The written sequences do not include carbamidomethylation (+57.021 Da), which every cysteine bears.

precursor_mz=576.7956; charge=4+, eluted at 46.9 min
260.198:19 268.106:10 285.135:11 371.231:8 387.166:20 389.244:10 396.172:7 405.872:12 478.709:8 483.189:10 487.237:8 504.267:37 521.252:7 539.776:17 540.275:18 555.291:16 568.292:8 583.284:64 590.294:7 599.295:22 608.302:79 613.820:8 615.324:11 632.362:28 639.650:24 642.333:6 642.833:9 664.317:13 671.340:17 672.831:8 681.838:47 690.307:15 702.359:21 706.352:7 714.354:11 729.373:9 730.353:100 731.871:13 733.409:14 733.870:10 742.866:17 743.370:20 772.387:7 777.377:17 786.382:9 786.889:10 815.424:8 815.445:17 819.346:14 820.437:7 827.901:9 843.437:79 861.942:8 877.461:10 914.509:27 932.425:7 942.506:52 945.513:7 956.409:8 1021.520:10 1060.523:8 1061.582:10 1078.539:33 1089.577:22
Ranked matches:
1) DDRPVFLVFHGGSGSTKDEIK	99%
PTMs: none
Theoretical neutral mass: 2303.1546 Da
Precursor mass error: -0.6 ppm
Cleavages seen: 15 of 20
Stretches of unproven order: D1-R3, P4-V5, G12-S13, I20-K21
Ions assigned: y2 = 260.198; int(FH) = 285.135; y3-18 = 371.231; b3 = 387.166; y3 = 389.244; y12(3+) = 405.872; y4-17 = 487.237; y4 = 504.267; y11(2+) = 539.776; y11(2+) iso1 = 540.275; a5 = 555.291; b5 = 583.284; y12-18(2+) = 599.295; y12(2+) = 608.302; b10(2+) = 613.820; y5 = 632.362; b11(2+) = 642.333; b11(2+) iso1 = 642.833; y13-18(2+) = 672.831; y13(2+) = 681.838; a6 = 702.359; b13(2+) = 714.354; b6 = 730.353; y6 = 733.409; b14-18(2+) = 733.870; b14(2+) = 742.866; b14(2+) iso1 = 743.370; b15-18(2+) = 777.377; b15(2+) = 786.382; b15(2+) iso1 = 786.889; a7 = 815.445; y7 = 820.437; b16-18(2+) = 827.901; b7 = 843.437; y8 = 877.461; a8 = 914.509; b8 = 942.506; y10 = 1021.520; y11-18 = 1060.523; a9 = 1061.582; y11 = 1078.539; b9 = 1089.577

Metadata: The sample originates from Adineta vaga. Experimental condition: material: whole animal soluble protein extract. The proteins underwent trypsin digestion. The mass spectrometer was timsTOF Pro.